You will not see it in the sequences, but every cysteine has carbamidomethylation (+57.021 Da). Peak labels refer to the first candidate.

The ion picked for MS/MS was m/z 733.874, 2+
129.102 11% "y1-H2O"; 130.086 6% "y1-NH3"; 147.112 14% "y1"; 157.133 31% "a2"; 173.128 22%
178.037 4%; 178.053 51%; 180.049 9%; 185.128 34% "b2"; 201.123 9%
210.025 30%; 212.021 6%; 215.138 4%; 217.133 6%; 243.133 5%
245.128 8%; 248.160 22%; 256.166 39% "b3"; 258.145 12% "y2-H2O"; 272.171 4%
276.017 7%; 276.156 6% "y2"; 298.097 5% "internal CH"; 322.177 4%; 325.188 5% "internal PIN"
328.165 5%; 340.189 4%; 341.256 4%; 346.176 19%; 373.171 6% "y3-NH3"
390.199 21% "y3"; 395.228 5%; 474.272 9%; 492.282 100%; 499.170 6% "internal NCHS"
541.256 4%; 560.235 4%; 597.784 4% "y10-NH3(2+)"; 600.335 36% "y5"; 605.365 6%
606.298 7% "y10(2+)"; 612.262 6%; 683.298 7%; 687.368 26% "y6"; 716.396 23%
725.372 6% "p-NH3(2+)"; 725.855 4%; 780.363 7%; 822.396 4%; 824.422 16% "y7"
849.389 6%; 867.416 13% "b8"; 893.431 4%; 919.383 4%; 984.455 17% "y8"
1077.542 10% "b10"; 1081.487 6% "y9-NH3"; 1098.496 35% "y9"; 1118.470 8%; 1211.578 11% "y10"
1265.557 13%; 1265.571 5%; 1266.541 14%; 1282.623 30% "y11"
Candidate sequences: {"ALALNCHSPINEK": "99%"}
Molecular formula: C62H103N19O20S
Bond coverage: 10 of 12
Source protein: E3 ubiquitin-protein ligase UHRF1 (Uhrf1, Q8VDF2)
Location: 512-524
Species: Mus musculus
Neutral mass: 1465.733 Da
Order not fixed by the main ion series: A1-L2, P9-I10

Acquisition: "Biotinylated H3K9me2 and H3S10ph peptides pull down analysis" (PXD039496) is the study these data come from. The biological source of the sample is Mus musculus. Mouse spermatogonial stem cells were differentiated in vitro for 48 h by co-culture with testicular somatic cells, and lysates were used for pull-down with biotinylated histone H3 peptides. Unmodified H3, H3K9me2 and H3S10ph peptide baits (three replicates each) were compared to identify modification-specific binding proteins. Experimental condition: strain: EGFP-SSC cell line; material: spermatogonial stem cell lysate; treatment: H3K9me2 peptide bait; time: 48 h differentiation co-culture; extract: biotin-streptavidin peptide pull-down, on-bead digest. The enzyme used for digestion was trypsin. Which instrument? Orbitrap Fusion Lumos. These are deconvoluted peaks, so an ion of higher charge, the precursor included, can appear at its 1+ m/z.